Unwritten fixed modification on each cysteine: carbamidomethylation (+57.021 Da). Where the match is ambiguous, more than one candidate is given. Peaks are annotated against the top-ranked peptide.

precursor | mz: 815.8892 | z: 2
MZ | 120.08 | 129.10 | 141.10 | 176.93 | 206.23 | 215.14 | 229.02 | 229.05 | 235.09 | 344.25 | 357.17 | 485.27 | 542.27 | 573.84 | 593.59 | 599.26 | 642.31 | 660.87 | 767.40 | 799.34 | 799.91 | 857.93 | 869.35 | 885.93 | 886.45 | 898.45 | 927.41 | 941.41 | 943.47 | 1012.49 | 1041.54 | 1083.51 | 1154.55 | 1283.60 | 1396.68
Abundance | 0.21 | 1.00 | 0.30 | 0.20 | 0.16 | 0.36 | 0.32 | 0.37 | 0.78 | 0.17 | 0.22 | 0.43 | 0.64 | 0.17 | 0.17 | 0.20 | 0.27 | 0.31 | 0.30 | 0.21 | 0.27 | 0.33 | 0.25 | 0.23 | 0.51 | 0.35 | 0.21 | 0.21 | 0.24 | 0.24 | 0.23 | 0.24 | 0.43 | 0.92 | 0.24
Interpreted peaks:
235.09: y2 +TD
485.27: b4
767.40: b7 +PNA
898.45: b8 +M
1012.49: b9 +N
1083.51: b10 +A
542.27: b10^2
1154.55: b11 +A
1283.60: b12 +E
642.31: b12^2
1396.68: b13 +I
215.14: int(IT)
357.17: int(QDL)
599.26: int(PNAMNA)
ID: KQDLPNAMNAAEITD 99%
Molecular formula: C67H111N19O26S; Precursor mass error: -1.8 ppm; Matched intensity: 48%; Bonds covered: 8 of 14; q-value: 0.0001; Order not fixed by the main ion series: K1-L4, P5-A7, T14-D15

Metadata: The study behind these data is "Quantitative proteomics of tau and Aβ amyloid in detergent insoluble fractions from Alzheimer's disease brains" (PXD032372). Taxon: Homo sapiens. Conditions of this sample: material: frontal cortex; clinical group: Alzheimer's disease. Digested with Lys-N. MS instrument: Orbitrap Eclipse | fragmentation: HCD.